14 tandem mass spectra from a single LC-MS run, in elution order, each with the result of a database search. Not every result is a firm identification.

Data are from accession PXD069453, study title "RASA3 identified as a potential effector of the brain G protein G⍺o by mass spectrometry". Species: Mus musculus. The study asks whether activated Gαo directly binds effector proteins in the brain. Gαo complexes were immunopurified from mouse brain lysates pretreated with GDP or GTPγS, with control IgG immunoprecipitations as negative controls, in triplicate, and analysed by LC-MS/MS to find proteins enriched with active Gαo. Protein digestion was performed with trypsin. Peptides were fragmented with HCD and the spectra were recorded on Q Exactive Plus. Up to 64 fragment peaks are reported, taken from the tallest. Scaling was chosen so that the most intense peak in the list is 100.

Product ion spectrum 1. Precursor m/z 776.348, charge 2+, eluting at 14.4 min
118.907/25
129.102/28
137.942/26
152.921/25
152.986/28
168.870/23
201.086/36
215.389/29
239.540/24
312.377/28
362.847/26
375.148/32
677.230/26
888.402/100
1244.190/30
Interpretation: AESSC[Carbamidomethyl]KPSNSGGGANK selected as M+1
Probability: 60%
Peak assignments:
129.10	y1-H2O
201.09	b2
375.15	b4
888.40	y10

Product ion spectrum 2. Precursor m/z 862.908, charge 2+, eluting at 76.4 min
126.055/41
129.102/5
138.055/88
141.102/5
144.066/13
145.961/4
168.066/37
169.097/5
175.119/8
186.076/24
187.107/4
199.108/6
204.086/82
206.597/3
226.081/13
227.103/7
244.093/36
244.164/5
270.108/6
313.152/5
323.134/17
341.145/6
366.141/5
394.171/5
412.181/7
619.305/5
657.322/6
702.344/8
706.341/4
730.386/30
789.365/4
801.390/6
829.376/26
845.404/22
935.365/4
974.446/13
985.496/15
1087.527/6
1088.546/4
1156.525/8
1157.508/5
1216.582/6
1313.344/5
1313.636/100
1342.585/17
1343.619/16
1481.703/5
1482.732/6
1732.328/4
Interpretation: ENPAPELEN[Deamidated]GQEQLR
Probability: 99%
Bonds covered: 9 of 14
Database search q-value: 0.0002
Protein match: G protein-regulated inducer of neurite outgrowth 3 (Gprin3, Q8BWS5)
Peak assignments:
175.12	y1
226.08	b2-H2O
244.09	b2
313.15	a3
323.13	b3-H2O
341.15	b3
394.17	b4-H2O
412.18	b4
657.32	y11(2+)
730.39	y6
845.40	y7
974.45	y8
1087.53	y9
1216.58	y10
1313.64	y11
1481.70	y13

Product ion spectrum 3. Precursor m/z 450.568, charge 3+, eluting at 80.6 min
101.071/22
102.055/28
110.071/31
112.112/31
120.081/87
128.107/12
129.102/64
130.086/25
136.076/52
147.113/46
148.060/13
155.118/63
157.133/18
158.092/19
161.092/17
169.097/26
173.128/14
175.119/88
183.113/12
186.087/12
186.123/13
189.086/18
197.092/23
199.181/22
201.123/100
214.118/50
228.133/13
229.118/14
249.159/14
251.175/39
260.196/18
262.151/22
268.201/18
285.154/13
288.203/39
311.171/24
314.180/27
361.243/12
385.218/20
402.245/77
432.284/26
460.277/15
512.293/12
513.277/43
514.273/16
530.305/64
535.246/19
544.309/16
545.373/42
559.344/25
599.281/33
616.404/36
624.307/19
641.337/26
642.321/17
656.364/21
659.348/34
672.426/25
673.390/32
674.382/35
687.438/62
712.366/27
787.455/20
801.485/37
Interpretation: [Delta:H(2)C(2)]-IKFEM[Oxidation]EQNLR
Probability: 85%
Bonds covered: 7 of 9
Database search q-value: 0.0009
Protein match: Keratin, type I cytoskeletal 9 (KRT9, P35527)
Peak assignments:
101.07	imm. Q
102.06	imm. E
112.11	a1
120.08	imm. F
158.09	y1-NH3
175.12	y1
251.18	b2-NH3
268.20	b2
288.20	y2
385.22	y3-NH3
402.25	y3
512.29	y4-H2O
513.28	y4-NH3
530.31	y4
544.31	b4
641.34	y5-H2O
642.32	y5-NH3
659.35	y5

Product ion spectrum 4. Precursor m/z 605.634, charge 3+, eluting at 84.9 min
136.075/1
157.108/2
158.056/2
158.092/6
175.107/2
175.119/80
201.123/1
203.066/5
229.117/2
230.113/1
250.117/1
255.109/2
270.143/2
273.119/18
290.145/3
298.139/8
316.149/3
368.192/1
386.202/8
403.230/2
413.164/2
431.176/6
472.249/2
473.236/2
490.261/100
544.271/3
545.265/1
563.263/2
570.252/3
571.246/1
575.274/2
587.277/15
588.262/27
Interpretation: not identified

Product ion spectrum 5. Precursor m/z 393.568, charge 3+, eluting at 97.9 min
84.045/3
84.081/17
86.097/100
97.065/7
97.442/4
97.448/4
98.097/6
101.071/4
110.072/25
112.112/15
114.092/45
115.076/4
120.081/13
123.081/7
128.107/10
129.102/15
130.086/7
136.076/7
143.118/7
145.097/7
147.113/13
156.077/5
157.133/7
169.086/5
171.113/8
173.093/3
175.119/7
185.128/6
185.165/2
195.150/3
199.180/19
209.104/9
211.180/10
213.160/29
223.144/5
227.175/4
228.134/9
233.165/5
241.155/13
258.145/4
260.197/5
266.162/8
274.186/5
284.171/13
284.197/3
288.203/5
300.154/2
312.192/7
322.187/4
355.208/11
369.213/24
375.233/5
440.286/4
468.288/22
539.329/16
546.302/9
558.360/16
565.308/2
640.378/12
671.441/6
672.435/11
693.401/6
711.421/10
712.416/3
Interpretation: [Acetyl]-VVAGVATALAHK
Probability: 90%
Bonds covered: 9 of 11
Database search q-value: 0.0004
Peak assignments:
84.08	imm. K-NH3
86.10	imm. L/I
110.07	imm. H
114.09	a1
129.10	y1-H2O
130.09	y1-NH3
143.12	int VA-CO
145.10	int AT-CO
147.11	y1
157.13	int AL-CO
171.11	int VA
173.09	int AT
185.13	int AL
209.10	int AH
213.16	a2
223.14	b2-H2O
228.13	int VAG
241.16	b2
266.16	y2-H2O
284.17	y2
284.20	a3
312.19	b3
322.19	int LAH
355.21	y3
369.21	b4
440.29	a5
468.29	b5
539.33	b6
640.38	b7
693.40	b8-H2O
711.42	y7

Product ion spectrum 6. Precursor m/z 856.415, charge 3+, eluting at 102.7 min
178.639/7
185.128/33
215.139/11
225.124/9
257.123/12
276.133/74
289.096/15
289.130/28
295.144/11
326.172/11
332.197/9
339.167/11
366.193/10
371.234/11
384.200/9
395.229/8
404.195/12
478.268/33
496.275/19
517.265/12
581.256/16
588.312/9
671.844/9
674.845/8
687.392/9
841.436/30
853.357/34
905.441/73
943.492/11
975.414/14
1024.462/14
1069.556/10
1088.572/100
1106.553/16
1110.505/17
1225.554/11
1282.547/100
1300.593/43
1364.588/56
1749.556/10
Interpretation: ALFQQVVGAC[Carbamidomethyl]KPC[Carbamidomethyl]SDPNLSM[Oxidation]AEK selected as M+1
Probability: 90%
Bonds covered: 8 of 22
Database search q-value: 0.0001
Protein match: Dedicator of cytokinesis protein 3 (Dock3, Q8CIQ7)
Peak assignments:
185.13	b2
289.10	int GAC[Carbamidomethyl]
332.20	b3
339.17	y6-NH3(2+)
404.20	int FQQ
517.27	y5-CH4SO
581.26	y5
588.31	b5
687.39	b6
841.44	y8-CH4SO
853.36	y15-H2O(2+)
905.44	y8
1110.51	b20(2+)
1364.59	y12

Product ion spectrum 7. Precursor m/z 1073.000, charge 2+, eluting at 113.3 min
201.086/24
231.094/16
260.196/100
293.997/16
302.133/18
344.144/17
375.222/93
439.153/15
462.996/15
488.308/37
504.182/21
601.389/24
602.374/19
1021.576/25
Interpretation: C[Carbamidomethyl]EMEAQNQEYKMLLDIK selected as M+2
Probability: 90%
Bonds covered: 4 of 16
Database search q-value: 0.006
Peak assignments:
201.09	int EA
260.20	y2
375.22	y3
488.31	y4
601.39	y5

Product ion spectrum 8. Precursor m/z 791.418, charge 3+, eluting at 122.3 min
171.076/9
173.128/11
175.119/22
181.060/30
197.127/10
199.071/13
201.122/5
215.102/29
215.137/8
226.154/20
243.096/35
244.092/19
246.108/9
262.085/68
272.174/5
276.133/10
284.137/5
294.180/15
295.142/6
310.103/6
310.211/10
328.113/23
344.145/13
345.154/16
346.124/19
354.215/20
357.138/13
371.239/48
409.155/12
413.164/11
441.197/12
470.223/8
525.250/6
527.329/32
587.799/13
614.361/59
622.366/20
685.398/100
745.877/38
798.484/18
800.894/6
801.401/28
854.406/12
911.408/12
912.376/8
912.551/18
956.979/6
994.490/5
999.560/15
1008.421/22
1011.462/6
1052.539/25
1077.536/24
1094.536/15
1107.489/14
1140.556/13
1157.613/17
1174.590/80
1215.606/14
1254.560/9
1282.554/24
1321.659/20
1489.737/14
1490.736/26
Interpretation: [Delta:H(2)C(2)]-SETSPKPWIYGTSNLASGVPVR
Probability: 80%
Peak assignments:
175.12	y1
215.10	a2
243.10	b2
246.11	int GTS
344.15	b3
354.22	y3-NH3
371.24	y3
413.16	b4-H2O
527.33	y5
614.36	y6
622.37	int PKPWI
685.40	y7
798.48	y8
999.56	y10
1052.54	b9
1215.61	b10

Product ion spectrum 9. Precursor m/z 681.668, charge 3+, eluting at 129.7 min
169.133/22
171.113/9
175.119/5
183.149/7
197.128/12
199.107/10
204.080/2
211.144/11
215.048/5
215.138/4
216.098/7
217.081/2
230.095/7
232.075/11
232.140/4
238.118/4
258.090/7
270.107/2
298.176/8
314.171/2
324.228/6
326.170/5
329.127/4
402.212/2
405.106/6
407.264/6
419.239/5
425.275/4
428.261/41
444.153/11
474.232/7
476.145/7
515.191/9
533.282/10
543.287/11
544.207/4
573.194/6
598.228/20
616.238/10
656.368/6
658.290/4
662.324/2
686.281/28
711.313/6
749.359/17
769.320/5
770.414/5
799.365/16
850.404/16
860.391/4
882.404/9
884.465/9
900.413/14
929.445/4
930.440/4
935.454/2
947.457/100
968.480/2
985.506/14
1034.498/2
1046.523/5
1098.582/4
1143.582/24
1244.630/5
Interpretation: AC[Carbamidomethyl]EDPLITPVPTSENPFR
Probability: 99%
Bonds covered: 14 of 17
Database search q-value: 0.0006
Protein match: Guanine nucleotide-binding protein G(I)/G(S)/G(O) subunit gamma-3 (Gng3, P63216)
Peak assignments:
169.13	int PV-CO
171.11	int TP-CO
175.12	y1
183.15	int PL-CO
197.13	int PV
199.11	int TP
204.08	a2
211.14	int PL
215.14	int IT
217.08	int SE
232.08	b2
298.18	int TPV
324.23	int PLI
326.17	int DPL
402.21	y3-NH3
405.11	int C[Carbamidomethyl]ED
419.24	y3
425.28	int PLIT
474.23	y8(2+)
476.15	b4
533.28	y4
573.19	b5
658.29	a6
662.32	y5
686.28	b6
749.36	y6
799.37	b7
850.40	y7
882.40	b8-H2O
900.41	b8
929.45	y8-H2O
947.46	y8
1046.52	y9
1143.58	y10
1244.63	y11

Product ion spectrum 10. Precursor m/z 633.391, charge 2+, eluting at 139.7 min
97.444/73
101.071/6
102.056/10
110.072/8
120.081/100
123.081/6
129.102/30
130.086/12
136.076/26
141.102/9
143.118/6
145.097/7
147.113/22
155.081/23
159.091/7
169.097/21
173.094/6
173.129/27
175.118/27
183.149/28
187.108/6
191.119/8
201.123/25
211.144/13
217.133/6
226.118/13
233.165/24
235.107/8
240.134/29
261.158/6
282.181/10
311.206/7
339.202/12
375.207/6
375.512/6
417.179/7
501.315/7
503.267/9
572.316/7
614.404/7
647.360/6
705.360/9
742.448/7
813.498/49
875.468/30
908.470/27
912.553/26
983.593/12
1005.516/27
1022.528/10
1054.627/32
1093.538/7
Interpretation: LPAAVAQLVNLR selected as M+1
Probability: 99%
Bonds covered: 8 of 11
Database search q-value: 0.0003
Protein match: Volume-regulated anion channel subunit LRRC8B (Lrrc8b, Q5DU41)
Peak assignments:
101.07	imm. Q
175.12	y1
183.15	a2
211.14	b2
240.13	int PAA
282.18	b3
339.20	int PAAV
501.32	y4
614.40	y5
742.45	y6
813.50	y7
912.55	y8
983.59	y9
1054.63	y10

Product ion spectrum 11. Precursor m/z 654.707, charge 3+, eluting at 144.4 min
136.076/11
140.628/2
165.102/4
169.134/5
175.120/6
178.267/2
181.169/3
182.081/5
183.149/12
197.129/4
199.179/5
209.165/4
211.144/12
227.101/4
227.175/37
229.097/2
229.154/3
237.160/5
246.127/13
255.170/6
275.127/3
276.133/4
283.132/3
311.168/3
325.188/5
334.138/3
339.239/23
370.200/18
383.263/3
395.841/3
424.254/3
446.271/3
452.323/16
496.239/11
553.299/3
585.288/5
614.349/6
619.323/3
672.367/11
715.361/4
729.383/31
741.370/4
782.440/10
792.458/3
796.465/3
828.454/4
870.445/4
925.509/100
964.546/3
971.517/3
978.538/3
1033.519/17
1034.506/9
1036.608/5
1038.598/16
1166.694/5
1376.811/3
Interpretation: no peptide assigned

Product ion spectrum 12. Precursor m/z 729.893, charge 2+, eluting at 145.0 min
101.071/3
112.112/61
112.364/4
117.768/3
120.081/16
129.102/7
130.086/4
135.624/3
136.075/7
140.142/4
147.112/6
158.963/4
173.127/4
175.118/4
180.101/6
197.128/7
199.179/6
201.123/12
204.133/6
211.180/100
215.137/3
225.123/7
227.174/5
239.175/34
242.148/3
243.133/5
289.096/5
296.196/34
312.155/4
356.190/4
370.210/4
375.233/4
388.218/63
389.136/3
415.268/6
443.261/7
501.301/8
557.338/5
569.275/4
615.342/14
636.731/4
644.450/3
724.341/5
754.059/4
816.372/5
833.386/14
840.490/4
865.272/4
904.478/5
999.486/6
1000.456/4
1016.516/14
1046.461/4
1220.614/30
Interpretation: [Delta:H(2)C(2)]-VLGFC[Carbamidomethyl]QLNLPSGK
Probability: 85%
Bonds covered: 8 of 12
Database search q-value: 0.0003
Protein match: Sodium/potassium-transporting ATPase subunit alpha-2 (Atp1a2, Q6PIE5)
Peak assignments:
101.07	imm. Q
120.08	imm. F
129.10	y1-H2O
130.09	y1-NH3
147.11	y1
204.13	y2
211.18	a2
239.18	b2
242.15	int QL
289.10	int C[Carbamidomethyl]Q
296.20	b3
356.19	int QLN
370.21	y4-H2O
388.22	y4
415.27	a4
443.26	b4
501.30	y5
615.34	y6
999.49	y9-NH3
1016.52	y9
1220.61	y11

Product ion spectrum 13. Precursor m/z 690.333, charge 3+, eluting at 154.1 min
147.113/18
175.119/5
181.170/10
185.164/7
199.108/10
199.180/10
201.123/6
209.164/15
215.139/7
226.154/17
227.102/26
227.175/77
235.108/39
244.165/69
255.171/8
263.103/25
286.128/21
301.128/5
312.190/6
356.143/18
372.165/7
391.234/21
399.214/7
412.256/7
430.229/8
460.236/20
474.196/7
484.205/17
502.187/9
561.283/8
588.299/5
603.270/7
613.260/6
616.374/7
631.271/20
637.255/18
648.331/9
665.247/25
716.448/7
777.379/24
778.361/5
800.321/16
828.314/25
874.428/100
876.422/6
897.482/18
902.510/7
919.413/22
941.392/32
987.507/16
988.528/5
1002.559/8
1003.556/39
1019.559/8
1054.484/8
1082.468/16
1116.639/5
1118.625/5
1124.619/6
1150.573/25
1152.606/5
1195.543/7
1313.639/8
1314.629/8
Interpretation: [Acetyl]-VLGFC[Carbamidomethyl]HYYLPEEQFPK
Probability: 85%
Bonds covered: 11 of 15
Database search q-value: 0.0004
Protein match: Sodium/potassium-transporting ATPase subunit alpha-3 (Atp1a3, Q6PIC6)
Peak assignments:
147.11	y1
199.11	int PE-CO
226.15	y2-H2O
227.10	int PE
227.18	a2
244.17	y2
255.17	b2
301.13	int HY
312.19	b3
356.14	int PEE
391.23	y3
484.21	int PEEQ
502.19	int GFC[Carbamidomethyl]H
631.27	int PEEQF
648.33	y5
777.38	y6
874.43	y7
919.41	b7
987.51	y8
1054.48	a8
1082.47	b8
1150.57	y9
1195.54	b9
1313.64	y10

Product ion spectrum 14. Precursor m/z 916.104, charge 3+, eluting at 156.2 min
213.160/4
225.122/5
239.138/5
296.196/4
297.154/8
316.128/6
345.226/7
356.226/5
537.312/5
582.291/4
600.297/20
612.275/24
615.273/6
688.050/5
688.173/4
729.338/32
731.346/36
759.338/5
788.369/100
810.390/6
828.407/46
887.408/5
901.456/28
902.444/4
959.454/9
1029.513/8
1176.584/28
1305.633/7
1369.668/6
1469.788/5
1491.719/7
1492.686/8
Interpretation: [Acetyl]-ITGTNAEVMPAQWEFQIGPC[Carbamidomethyl]EGIR
Probability: 90%
Bonds covered: 13 of 23
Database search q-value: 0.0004
Protein match: Glutamine synthetase (Glul, P15105)
Peak assignments:
239.14	b2-H2O
297.15	int PAQ
316.13	int WE
345.23	y3
582.29	b6-H2O
600.30	b6
612.28	int PAQWE
729.34	b7
731.35	y6
788.37	y7
810.39	y13(2+)
828.41	b8
901.46	y8
959.45	b9
1029.51	y9
1176.58	y10
1305.63	y11
1491.72	y12